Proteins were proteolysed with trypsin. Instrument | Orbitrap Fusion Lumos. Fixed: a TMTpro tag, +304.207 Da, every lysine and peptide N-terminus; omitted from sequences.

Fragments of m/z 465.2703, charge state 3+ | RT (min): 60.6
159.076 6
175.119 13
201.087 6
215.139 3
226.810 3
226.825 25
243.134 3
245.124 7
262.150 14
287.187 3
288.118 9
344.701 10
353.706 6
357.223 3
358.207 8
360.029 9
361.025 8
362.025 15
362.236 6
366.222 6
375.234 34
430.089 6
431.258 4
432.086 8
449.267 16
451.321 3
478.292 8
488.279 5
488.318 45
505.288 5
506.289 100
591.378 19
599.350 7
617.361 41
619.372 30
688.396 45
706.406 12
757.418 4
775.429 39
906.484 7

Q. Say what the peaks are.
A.
* 506.289 = b3
* 488.318 = y4
* 688.396 = y6
* 617.361 = y5
* 775.429 = y7
* 375.234 = y3
* 619.372 = b4
* 591.378 = a4
* 449.267 = b2
* 262.150 = y2
* 175.119 = y1
* 706.406 = b5
* 344.701 = y6²⁺
* 288.118 = int SAE
* 478.292 = a3
* 358.207 = y3-NH3
* 906.484 = b7
* 245.124 = y2-NH3
* 599.350 = y5-H2O
* 159.076 = int SA
* 201.087 = int AE
* 362.236 = b1
* 488.279 = b3-H2O
* 757.418 = y7-H2O
* 431.258 = b2-H2O
* 243.134 = int EI
* 215.139 = int EI-CO
* 357.223 = y3-H2O

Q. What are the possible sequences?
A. {"GSGISAEILSR": 0.99}

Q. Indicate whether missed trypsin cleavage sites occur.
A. Zero missed sites.

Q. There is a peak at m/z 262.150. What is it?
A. m/z 262.150 is due to y2, that is, the last 2 residues (SR), charge 1+.